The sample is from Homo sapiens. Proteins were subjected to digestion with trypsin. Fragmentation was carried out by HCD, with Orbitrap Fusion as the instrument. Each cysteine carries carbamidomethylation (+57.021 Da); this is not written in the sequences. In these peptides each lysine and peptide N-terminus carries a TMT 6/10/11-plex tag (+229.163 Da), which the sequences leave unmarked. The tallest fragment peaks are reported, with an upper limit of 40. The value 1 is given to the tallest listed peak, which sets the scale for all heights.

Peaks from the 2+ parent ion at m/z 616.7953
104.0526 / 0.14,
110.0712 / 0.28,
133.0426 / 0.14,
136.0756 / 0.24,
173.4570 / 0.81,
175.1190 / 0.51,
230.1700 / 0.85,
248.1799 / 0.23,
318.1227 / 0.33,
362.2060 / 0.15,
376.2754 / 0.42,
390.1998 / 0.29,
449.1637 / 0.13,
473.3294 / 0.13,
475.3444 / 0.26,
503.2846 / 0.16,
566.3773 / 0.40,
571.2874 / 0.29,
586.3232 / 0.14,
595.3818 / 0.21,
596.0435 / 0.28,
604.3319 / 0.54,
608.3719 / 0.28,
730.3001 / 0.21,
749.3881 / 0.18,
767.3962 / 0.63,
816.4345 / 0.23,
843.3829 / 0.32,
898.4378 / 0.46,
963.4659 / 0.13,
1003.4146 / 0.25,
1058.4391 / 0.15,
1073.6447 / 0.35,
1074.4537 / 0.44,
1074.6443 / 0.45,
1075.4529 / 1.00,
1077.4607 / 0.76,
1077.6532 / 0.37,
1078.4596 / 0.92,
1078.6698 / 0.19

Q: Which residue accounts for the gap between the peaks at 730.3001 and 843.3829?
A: The spacing comes out at 113.0828. That corresponds to leucine or isoleucine (L/I), residue mass 113.0841.

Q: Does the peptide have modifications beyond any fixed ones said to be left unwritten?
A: Nope.

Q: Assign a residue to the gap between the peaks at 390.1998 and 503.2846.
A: The match is leucine or isoleucine (L/I): gap 113.0848, residue mass 113.0841.

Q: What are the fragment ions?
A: 104.0526 = imm(M), 133.0426 = imm(C(cam)), 136.0756 = imm(Y), 175.1190 = y1, 230.1700 = tag ion, 318.1227 = y2-NH3, 362.2060 = a1, 390.1998 = b1, 449.1637 = y3-NH3, 503.2846 = b2, 586.3232 = b3-H2O, 604.3319 = b3, 730.3001 = y5, 749.3881 = b4-H2O, 767.3962 = b4, 843.3829 = y6, 898.4378 = b5

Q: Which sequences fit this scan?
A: CLTYMCR
Conf.: 99%

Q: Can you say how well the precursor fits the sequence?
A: The calculated m/z is 616.7930, so the error is +3.7 ppm.

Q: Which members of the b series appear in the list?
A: b1, b2, b3, b4 and b5.

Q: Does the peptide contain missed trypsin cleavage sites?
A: No, none.

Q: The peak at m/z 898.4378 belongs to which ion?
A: mz=898.4378; ion=b5; description=the first 5 residues (CLTYM), charge 1+